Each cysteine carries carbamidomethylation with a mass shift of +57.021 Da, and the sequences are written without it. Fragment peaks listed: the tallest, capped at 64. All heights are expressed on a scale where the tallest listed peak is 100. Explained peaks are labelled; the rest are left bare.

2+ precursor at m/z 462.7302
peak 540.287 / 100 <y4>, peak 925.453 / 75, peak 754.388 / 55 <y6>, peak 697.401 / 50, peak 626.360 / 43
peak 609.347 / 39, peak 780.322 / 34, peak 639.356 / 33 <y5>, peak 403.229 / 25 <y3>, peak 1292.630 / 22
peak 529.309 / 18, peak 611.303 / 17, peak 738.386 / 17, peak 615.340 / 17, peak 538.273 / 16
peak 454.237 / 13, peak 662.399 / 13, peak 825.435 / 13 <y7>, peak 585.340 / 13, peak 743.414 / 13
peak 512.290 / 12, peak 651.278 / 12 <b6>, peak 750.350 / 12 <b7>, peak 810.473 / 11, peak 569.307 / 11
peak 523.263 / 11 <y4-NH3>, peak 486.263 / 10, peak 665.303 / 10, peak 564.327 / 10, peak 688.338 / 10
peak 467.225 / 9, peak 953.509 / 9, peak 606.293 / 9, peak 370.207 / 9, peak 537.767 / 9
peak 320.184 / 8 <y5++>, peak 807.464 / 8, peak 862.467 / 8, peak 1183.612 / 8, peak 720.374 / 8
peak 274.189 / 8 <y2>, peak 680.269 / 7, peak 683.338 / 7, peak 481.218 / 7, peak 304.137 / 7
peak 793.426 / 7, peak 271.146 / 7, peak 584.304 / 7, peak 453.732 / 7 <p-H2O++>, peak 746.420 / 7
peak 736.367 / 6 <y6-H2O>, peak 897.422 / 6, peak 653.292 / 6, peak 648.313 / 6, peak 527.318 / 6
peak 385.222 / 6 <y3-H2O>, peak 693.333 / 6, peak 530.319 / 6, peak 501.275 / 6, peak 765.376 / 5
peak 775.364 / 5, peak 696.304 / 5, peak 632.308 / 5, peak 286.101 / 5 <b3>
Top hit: [+27.9949]-AADVHEVR
Estimated probability: 75%
Measured neutral mass: 923.446 Da

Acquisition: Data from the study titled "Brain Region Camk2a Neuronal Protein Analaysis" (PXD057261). Sample origin: Mus musculus. Conditions of this sample: extract: BONCAT-labelled protein enrichment (DBCO beads). Digest: trypsin. Data acquired on timsTOF Pro.